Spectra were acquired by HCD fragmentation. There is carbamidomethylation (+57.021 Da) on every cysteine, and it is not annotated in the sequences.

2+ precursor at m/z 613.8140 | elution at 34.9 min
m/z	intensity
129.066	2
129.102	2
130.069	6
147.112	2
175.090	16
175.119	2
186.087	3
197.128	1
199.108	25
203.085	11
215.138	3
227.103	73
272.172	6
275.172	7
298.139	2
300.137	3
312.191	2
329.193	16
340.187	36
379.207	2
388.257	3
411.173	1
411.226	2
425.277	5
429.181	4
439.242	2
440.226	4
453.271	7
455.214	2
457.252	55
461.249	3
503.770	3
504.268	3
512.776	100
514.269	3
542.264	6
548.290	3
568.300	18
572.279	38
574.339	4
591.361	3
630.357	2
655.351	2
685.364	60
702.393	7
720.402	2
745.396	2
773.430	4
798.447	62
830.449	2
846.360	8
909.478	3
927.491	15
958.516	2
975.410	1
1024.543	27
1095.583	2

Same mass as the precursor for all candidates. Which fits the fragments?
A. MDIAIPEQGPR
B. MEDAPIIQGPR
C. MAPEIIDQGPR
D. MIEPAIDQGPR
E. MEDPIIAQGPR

Select C (MAPEIIDQGPR). The b and y ion matches total 6 for A, 6 for B, 17 for C, 10 for D and 6 for E.

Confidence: 0.99
Fragment assignments:
m/z 175.090: a2
m/z 175.119: y1
m/z 186.087: int(QG)
m/z 199.108: int(PE-CO)
m/z 203.085: b2
m/z 227.103: int(PE)
m/z 272.172: y2
m/z 298.139: int(APE)
m/z 300.137: b3
m/z 329.193: y3
m/z 340.187: int(PEI)
m/z 411.173: b4-H2O
m/z 411.226: int(APEI)
m/z 429.181: b4
m/z 439.242: y4-H2O
m/z 440.226: y4-NH3
m/z 453.271: int(PEII)
m/z 457.252: y4
m/z 503.770: y9-H2O 2+
m/z 504.268: y9-H2O 2+ M+1
m/z 512.776: y9 2+
m/z 514.269: a5
m/z 542.264: b5
m/z 548.290: y10 2+
m/z 568.300: int(PEIID)
m/z 572.279: y5
m/z 655.351: b6
m/z 685.364: y6
m/z 798.447: y7
m/z 909.478: y8-H2O
m/z 927.491: y8
m/z 1024.543: y9
m/z 1095.583: y10